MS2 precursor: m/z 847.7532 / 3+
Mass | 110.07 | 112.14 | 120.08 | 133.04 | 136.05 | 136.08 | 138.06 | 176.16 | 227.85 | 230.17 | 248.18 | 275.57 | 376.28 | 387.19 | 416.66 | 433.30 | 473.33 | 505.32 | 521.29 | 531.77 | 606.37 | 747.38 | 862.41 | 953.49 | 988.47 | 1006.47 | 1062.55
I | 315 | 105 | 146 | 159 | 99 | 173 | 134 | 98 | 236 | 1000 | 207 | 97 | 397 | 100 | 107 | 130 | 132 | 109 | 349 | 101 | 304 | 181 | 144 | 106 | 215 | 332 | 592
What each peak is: nothing assigned
Hits: unidentified
Neutral mass: 2540.238 Da

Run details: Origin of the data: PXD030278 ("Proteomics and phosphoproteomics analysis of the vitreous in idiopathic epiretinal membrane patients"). The sample derives from Homo sapiens. Sample conditions: material: vitreous humor. Protease used: trypsin. The measurements used Orbitrap Exploris 480 as the mass spectrometer and HCD for fragmentation.